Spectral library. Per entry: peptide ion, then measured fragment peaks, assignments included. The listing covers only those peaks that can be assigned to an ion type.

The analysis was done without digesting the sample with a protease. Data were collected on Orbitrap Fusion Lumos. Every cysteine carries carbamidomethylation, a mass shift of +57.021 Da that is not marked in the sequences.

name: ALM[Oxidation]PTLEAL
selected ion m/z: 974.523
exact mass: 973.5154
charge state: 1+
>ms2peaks
157.133 25 <a2>
185.128 61 <b2>
268.164 25 <b3-64>
314.169 52 <y3-18>
332.162 98 <b3>
365.216 14 <b4-64>
427.252 11 <y4-18>
466.266 25 <b5-64>
530.262 26 <b5>
579.347 35 <b6-64>
643.364 100 <y6>
708.389 54 <b7-64>
726.402 14 <y7-64>
772.387 13 <b7>
779.425 18 <b8-64>
910.522 57 <prec-64>
ID confidence: good

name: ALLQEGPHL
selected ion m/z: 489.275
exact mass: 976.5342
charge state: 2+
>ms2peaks
101.071 9 <Imm-Q>
102.055 5 <Imm-E>
110.071 14 <Imm-H>
132.102 4 <y1>
157.133 61 <a2>
159.076 5 <int. EG-28>
185.128 35 <b2>
187.071 10 <int. EG>
242.149 13 <int. LQ>
251.150 12 <y2-18>
269.160 9 <y2>
366.212 10 <y3>
423.234 24 <y4>
534.265 22 <y5-18>
552.276 33 <y5>
662.324 34 <y6-18>
663.309 49 <y6-17>
680.336 41 <y6>
775.408 5 <y7-18>
793.419 100 <y7>
ID confidence: firm

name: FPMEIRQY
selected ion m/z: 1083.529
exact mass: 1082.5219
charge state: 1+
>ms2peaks
104.053 5 <Imm-M>
120.080 8 <Imm-F>
201.105 8 <int. PM-28>
217.133 17 <a2>
229.100 11 <int. PM>
245.128 19 <b2>
261.089 8 <int. ME>
270.192 6 <int. IR>
292.128 6 <y2-18>
310.139 10 <y2>
358.140 42 <int. PME>
374.171 5 <int. MEI>
376.168 12 <b3>
466.239 15 <y3>
471.225 20 <int. PMEI>
477.214 15 <a4>
487.200 5 <b4-18>
505.210 66 <b4>
562.297 4 <y4-17>
579.323 100 <y4>
590.298 26 <a5>
618.295 20 <b5>
627.329 5 <int. PMEIR>
708.363 12 <y5>
746.400 16 <a6>
756.377 5 <b6-18>
757.369 30 <b6-17>
774.395 66 <b6>
839.406 12 <y6>
874.459 25 <a7>
885.429 13 <b7-17>
902.455 21 <b7>
919.424 9 <y7-17>
936.460 18 <y7>
1065.517 42 <prec-18>
1066.499 71 <prec-17>
ID confidence: firm

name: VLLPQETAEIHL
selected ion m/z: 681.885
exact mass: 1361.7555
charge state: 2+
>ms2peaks
110.071 2 <Imm-H>
132.102 1 <y1>
185.164 8 <a2>
213.159 20 <b2>
226.118 2 <int. PQ>
269.159 4 <y2>
326.242 1 <b3>
355.159 2 <int. PQE>
382.243 1 <y3>
461.734 2 <y8-18^2>
470.740 1 <y8^2>
656.286 4 <int. PQETAE>
812.412 7 <y7>
923.443 2 <y8-17>
940.470 3 <y8>
1019.513 8 <y9-18>
1037.522 100 <y9>
1150.605 17 <y10>
ID confidence: firm